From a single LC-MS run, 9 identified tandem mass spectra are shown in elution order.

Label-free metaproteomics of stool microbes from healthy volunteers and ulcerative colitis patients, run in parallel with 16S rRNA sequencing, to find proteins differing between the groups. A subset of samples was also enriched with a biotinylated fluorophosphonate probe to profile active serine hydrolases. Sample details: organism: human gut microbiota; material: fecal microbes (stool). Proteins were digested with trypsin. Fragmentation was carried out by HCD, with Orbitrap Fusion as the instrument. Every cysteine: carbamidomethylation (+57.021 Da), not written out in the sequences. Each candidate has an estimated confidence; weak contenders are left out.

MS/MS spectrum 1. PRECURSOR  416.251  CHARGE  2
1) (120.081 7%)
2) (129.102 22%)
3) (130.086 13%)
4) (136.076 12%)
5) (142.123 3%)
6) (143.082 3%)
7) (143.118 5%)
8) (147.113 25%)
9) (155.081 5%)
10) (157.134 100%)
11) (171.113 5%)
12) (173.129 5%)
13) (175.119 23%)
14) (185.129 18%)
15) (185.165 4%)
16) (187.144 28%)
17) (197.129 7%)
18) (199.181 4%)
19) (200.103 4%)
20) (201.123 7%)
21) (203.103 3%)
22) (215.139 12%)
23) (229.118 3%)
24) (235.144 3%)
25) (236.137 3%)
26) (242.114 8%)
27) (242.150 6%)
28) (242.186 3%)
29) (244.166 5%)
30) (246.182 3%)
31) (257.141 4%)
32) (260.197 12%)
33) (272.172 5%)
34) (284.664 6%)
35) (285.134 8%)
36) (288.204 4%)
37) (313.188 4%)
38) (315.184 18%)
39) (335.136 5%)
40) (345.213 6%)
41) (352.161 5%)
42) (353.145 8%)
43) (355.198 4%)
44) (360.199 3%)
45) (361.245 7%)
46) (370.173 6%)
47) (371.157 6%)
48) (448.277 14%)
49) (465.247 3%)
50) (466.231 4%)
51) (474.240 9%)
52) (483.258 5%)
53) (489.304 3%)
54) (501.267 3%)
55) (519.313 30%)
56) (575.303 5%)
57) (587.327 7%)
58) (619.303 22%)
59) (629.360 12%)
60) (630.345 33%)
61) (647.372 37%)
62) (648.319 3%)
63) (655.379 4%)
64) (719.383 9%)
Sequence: ALQASTLK
Probability correct: 99%
Theoretical neutral mass: 830.4862 Da; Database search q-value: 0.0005; Neutral mass: 830.487 Da
Matched peaks: 157.13: a2, 647.37: y6, 630.35: y6-NH3, 519.31: y5, 187.14: internal-TL-CO, 147.11: y1, 129.10: y1-H2O, 185.13: b2, 315.18: y6-H2O²⁺, 448.28: y4, 130.09: y1-NH3, 629.36: y6-H2O, 215.14: internal-TL, 260.20: y2, 361.25: y3, 197.13: internal-TL-H2O, 242.15: internal-LQ, 200.10: internal-QA, 313.19: b3, 242.19: y2-H2O

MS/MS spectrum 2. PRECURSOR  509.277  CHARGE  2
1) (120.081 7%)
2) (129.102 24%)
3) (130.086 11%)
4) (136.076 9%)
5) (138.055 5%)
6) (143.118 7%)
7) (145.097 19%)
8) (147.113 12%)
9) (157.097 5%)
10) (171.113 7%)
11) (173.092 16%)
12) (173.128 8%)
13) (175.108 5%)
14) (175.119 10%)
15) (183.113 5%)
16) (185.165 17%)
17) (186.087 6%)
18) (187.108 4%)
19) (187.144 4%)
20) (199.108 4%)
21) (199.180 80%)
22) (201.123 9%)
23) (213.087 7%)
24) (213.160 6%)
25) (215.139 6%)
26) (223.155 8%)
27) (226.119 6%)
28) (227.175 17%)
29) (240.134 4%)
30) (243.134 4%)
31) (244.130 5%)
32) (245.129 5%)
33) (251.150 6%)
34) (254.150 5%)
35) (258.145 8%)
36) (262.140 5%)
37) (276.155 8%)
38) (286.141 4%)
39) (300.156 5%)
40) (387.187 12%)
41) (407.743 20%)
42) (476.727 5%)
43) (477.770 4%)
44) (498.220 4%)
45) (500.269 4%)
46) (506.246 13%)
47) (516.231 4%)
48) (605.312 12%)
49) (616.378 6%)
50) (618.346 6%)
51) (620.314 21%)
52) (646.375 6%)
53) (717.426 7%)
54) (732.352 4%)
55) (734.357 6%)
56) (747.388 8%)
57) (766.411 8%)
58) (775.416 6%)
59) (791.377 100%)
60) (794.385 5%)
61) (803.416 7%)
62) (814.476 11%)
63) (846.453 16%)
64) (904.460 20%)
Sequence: IIGEVTEEK
Probability correct: 99%
Theoretical neutral mass: 1016.5390 Da; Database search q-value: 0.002; Neutral mass: 1016.539 Da
Matched peaks: 791.38: y7, 199.18: a2, 129.10: y1-H2O, 904.46: y8, 227.18: b2, 506.25: y4, 605.31: y5, 387.19: y3-H2O, 147.11: y1, 130.09: y1-NH3, 201.12: internal-VT, 173.13: internal-VT-CO, 276.16: y2, 258.15: y2-H2O, 171.11: internal-IG, 143.12: internal-IG-CO, 734.36: y6, 300.16: internal-IGE, 183.11: internal-VT-H2O, 500.27: prec-H2O²⁺, 286.14: internal-GEV

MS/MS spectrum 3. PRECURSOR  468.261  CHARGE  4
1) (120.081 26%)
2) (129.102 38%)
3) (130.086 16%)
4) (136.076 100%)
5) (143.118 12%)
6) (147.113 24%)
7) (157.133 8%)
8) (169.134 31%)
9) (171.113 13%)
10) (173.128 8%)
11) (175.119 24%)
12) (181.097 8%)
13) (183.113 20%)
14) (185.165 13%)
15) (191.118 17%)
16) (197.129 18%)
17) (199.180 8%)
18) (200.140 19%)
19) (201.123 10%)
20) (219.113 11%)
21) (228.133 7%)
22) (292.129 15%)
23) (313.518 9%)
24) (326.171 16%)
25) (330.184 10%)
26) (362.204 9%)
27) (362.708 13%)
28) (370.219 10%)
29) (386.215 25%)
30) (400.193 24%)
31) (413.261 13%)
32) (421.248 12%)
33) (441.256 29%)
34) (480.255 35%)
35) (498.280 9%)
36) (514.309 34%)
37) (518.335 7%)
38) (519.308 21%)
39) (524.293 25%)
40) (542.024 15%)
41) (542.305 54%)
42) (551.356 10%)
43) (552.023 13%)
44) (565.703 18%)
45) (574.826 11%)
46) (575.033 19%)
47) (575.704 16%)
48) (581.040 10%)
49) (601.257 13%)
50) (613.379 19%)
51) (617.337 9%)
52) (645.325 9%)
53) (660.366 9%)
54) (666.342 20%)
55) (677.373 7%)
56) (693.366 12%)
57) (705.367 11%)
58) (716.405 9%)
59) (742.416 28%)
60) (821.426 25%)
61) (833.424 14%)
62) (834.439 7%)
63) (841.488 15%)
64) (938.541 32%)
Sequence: RVGGATYQVPVEVKPNR
Probability correct: 99%
Theoretical neutral mass: 1869.0221 Da; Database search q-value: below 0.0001; Neutral mass: 1869.015 Da
Matched peaks: 136.08: Imm-Y, 542.31: b6, 514.31: y4, 938.54: y8, 169.13: internal-VP-CO, 441.26: b5, 742.42: y6, 120.08: b2-NH3²⁺, 386.22: y3, 524.29: b6-H2O, 175.12: y1, 519.31: y9²⁺, 200.14: internal-QV-CO, 613.38: y5, 197.13: internal-VP, 326.17: internal-PVE, 841.49: y7, 292.13: internal-YQ, 833.42: b8, 413.26: a5, 362.71: y6-H2O²⁺, 421.25: y7²⁺, 705.37: b7, 574.83: y10-NH3²⁺, 370.22: b4, 313.52: y8³⁺, 228.13: internal-QV, 677.37: a7

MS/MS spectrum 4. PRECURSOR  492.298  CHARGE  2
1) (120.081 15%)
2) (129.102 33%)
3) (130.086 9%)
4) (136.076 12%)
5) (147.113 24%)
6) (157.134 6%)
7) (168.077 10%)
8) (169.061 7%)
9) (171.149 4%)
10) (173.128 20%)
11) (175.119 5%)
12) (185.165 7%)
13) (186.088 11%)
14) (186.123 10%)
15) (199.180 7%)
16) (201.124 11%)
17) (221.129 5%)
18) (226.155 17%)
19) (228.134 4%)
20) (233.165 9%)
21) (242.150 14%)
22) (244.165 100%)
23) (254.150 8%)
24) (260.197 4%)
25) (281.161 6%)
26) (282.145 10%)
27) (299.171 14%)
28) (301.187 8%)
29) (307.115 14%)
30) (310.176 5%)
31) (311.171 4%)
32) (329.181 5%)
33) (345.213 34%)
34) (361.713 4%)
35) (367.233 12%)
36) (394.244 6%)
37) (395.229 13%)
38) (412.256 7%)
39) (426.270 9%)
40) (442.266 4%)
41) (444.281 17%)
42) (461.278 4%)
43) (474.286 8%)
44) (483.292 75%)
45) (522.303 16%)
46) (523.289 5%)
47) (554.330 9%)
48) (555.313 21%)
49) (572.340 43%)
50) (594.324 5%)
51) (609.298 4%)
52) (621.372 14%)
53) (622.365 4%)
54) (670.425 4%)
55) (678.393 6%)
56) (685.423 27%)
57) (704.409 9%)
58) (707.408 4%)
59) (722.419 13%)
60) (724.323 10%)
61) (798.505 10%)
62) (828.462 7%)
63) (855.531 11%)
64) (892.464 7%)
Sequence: QGLLQVTPK
Probability correct: 99%
Theoretical neutral mass: 982.5811 Da; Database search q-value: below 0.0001; Neutral mass: 982.581 Da
Matched peaks: 244.17: y2, 483.29: prec-H2O²⁺, 572.34: y5, 345.21: y3, 129.10: y1-H2O, 685.42: y6, 147.11: y1, 555.31: y5-NH3, 173.13: internal-VT-CO, 226.16: y2-H2O, 444.28: y4, 522.30: b5-H2O, 242.15: internal-LQ, 621.37: b6-H2O, 299.17: b3, 395.23: b4-NH3, 722.42: b7-H2O, 855.53: y8, 186.09: b2, 201.12: internal-VT, 282.15: b3-NH3, 168.08: b2-H2O, 798.51: y7, 426.27: y4-H2O, 554.33: y5-H2O, 130.09: y1-NH3, 412.26: b4, 169.06: b2-NH3, 394.24: b4-H2O, 281.16: b3-H2O, 329.18: internal-QVT, 523.29: b5-NH3, 228.13: internal-QV, 311.17: internal-QVT-H2O, 442.27: internal-LQVT

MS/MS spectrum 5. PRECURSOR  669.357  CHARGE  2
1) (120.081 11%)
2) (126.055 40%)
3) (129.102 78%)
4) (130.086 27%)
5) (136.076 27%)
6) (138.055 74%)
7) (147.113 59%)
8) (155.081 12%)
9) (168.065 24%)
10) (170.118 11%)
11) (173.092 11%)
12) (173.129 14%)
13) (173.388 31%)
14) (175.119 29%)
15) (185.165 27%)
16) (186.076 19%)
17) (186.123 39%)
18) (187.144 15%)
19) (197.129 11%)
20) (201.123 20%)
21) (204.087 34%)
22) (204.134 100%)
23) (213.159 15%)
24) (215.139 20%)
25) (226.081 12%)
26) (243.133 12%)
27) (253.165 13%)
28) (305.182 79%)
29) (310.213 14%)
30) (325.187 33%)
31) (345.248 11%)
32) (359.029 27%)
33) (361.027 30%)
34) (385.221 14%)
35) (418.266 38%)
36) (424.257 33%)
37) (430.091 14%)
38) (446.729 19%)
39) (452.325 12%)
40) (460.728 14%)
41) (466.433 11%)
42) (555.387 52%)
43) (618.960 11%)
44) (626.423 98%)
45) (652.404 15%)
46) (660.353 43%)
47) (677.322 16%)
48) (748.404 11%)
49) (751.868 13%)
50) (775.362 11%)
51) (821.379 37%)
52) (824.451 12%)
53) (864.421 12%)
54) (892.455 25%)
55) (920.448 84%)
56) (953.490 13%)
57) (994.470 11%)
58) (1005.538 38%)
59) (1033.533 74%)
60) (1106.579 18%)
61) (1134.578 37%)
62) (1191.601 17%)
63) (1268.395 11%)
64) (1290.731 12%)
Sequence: IRDEYSGVLTGK
Probability correct: 99%
Theoretical neutral mass: 1336.6987 Da; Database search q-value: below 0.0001; Neutral mass: 1336.699 Da
Matched peaks: 204.13: y2, 920.45: b8, 305.18: y3, 129.10: y1-H2O, 1033.53: b9, 147.11: y1, 660.35: prec-H2O²⁺, 186.12: y2-H2O, 418.27: y4, 1005.54: a9, 1134.58: b10, 821.38: b7, 136.08: Imm-Y, 130.09: y1-NH3, 892.46: a8, 1106.58: a10, 1191.60: b11, 677.32: b5, 385.22: b3, 460.73: b8²⁺, 253.17: b2-NH3, 953.49: y9, 824.45: y8

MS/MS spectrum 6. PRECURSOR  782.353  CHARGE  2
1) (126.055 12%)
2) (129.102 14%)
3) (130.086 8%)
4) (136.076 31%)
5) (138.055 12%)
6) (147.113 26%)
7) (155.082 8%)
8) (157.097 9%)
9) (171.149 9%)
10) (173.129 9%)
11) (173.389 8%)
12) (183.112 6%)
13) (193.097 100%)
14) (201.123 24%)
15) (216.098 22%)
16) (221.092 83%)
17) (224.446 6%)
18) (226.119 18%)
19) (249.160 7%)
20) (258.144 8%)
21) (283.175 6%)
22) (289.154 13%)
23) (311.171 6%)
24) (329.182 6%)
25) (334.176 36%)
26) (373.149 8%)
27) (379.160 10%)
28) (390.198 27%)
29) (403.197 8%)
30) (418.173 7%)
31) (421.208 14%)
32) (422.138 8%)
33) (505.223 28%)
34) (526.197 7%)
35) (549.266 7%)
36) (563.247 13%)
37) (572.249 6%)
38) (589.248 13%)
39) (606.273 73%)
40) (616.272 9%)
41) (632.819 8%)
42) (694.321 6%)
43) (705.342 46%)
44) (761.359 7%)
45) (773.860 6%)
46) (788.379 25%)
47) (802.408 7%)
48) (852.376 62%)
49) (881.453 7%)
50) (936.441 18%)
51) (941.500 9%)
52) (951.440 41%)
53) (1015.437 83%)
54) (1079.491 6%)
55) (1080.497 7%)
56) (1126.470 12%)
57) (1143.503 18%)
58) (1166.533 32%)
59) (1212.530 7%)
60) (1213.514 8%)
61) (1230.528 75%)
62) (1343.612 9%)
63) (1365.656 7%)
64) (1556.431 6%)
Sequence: GYLSQYM(ox)VTDNEK
Probability correct: 99%
Theoretical neutral mass: 1562.6923 Da; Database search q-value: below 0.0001; Neutral mass: 1562.691 Da
Matched peaks: 193.10: a2, 221.09: b2, 1015.44: y8, 1230.53: y10, 606.27: y5, 852.38: y7, 705.34: y6, 951.44: y8-CH4SO, 334.18: b3, 1166.53: y10-CH4SO, 136.08: Imm-Y, 505.22: y4, 390.20: y3, 147.11: y1, 788.38: y7-CH4SO, 201.12: internal-LS, 216.10: internal-SQ, 1143.50: y9, 421.21: b4, 129.10: y1-H2O, 563.25: y9-H2O²⁺, 589.25: y5-NH3, 1126.47: y9-NH3, 379.16: internal-SQY, 173.13: internal-LS-CO, 1343.61: y11, 403.20: b4-H2O, 130.09: y1-NH3, 1213.51: y10-NH3, 258.14: y2-H2O, 526.20: internal-SQYM(ox), 1212.53: y10-H2O, 549.27: b5, 572.25: y9²⁺, 311.17: internal-LSQ-H2O, 694.32: b6-H2O, 183.11: internal-LS-H2O, 329.18: internal-LSQ

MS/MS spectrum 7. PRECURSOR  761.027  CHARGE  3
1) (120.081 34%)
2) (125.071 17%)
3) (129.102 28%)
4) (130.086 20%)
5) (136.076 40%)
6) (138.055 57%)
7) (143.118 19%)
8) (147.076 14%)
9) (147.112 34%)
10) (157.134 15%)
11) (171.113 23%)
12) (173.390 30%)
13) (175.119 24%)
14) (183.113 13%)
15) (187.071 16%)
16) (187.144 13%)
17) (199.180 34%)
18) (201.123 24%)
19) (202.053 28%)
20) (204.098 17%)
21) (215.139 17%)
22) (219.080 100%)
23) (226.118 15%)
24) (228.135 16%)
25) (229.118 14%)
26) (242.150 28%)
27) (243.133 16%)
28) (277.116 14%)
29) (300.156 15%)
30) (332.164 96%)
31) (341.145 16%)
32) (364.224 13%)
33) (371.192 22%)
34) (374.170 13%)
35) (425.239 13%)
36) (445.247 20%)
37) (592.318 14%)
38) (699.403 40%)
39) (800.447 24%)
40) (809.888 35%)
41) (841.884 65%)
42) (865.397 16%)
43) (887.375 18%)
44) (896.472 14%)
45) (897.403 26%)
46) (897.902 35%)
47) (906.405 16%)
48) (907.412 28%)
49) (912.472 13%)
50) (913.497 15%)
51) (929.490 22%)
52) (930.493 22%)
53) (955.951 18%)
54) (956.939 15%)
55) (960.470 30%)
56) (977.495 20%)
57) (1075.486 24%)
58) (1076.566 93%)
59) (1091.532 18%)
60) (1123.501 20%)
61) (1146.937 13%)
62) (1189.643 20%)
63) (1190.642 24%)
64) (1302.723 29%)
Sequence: AGLEVEPFESVHVYELM(ox)CR
Probability correct: 90%
Theoretical neutral mass: 2280.0555 Da; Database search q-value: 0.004; Neutral mass: 2280.059 Da
Matched peaks: 841.88: y13²⁺, 136.08: Imm-Y, 897.90: y14-NH3²⁺, 809.89: y13-CH4SO²⁺, 120.08: Imm-F, 242.15: b3, 897.40: y14-H2O²⁺, 175.12: y1, 371.19: b4, 1123.50: y8, 887.38: y6, 906.41: y14²⁺, 300.16: internal-GLE, 374.17: internal-EPF
Probably mixed in: AM(ox)LLFETPQDVLK, 2+, precursor 760.90. Ions: 147.11: y1, 219.08: b2, 332.16: b3, 445.25: b4, 592.32: b5, 699.40: y6, 800.45: y7, 929.49: y8, 1076.57: y9, 1189.64: y10, 1302.72: y11

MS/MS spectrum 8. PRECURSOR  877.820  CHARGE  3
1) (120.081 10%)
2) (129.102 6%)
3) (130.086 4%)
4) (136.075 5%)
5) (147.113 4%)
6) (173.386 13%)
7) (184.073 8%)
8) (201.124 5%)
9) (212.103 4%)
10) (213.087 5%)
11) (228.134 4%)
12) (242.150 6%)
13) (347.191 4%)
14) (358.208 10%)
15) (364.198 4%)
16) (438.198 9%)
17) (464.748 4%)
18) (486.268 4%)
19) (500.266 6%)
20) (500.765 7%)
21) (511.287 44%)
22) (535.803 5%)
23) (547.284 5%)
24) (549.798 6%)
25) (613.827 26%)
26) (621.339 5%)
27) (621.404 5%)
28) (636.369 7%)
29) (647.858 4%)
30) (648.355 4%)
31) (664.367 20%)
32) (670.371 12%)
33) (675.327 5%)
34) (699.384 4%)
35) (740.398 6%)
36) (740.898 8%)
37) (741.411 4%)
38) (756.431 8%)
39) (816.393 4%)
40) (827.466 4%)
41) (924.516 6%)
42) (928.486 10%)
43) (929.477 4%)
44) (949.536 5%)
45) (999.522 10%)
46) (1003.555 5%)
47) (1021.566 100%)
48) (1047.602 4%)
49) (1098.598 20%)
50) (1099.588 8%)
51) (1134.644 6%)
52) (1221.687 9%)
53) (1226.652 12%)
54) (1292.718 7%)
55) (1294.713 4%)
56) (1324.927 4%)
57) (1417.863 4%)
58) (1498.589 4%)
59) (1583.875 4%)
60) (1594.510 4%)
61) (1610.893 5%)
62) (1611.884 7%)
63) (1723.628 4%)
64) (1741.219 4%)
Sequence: LSRSAQLGDAVQLASLPPAGDILPNK
Probability correct: 99%
Theoretical neutral mass: 2630.4392 Da; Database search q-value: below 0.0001; Neutral mass: 2630.438 Da
Matched peaks: 1021.57: y10, 511.29: y10²⁺, 613.83: b12²⁺, 1098.60: b11, 670.37: b13²⁺, 1226.65: b12, 358.21: y3, 928.49: b9, 999.52: b10, 1221.69: y12, 438.20: internal-PPAGD, 740.90: b15-NH3²⁺, 756.43: b7, 500.77: b10²⁺ M+1, 1611.88: b16 M+1, 1292.72: y13, 1134.64: y11, 129.10: y1-H2O, 740.40: b15-H2O²⁺, 549.80: b11²⁺, 242.15: internal-QL, 924.52: y9, 500.27: b10²⁺, 201.12: b2, 1003.56: y10-H2O, 1610.89: b16, 212.10: internal-PN, 130.09: y1-NH3, 228.13: internal-VQ, 827.47: y8, 464.75: b9²⁺, 147.11: y1

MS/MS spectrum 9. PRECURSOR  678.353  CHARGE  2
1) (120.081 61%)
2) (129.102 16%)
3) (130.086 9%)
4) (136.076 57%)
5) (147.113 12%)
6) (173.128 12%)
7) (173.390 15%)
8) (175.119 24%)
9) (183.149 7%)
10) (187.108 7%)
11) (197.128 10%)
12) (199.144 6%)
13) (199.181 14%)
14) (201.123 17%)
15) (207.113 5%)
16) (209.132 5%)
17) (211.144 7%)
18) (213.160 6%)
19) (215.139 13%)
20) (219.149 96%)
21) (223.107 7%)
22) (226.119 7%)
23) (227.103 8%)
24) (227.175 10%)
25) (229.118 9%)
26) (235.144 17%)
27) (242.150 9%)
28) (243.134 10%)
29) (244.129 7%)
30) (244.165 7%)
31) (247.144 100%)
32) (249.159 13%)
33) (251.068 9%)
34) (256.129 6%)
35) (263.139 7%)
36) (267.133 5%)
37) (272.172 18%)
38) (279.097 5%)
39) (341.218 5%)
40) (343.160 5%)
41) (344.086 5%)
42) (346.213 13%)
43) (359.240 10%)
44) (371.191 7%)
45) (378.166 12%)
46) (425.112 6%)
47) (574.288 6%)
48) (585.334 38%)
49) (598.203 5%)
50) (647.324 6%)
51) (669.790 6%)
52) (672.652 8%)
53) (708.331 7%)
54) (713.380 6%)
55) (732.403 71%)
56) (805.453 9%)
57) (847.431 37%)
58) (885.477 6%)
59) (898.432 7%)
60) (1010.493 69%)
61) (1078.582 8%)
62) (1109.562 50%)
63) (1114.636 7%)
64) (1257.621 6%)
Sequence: VFVYDFPELAR
Probability correct: 99%
Theoretical neutral mass: 1354.6921 Da; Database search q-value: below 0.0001; Neutral mass: 1354.691 Da
Matched peaks: 247.14: b2, 219.15: a2, 732.40: y6, 1010.49: y8, 120.08: Imm-F, 136.08: Imm-Y, 1109.56: y9, 585.33: y5, 847.43: y7, 175.12: y1, 235.14: internal-VY-CO, 215.14: internal-EL-CO, 346.21: b3, 378.17: internal-VYD, 243.13: internal-EL, 359.24: y3, 227.10: internal-PE, 263.14: internal-VY, 279.10: internal-YD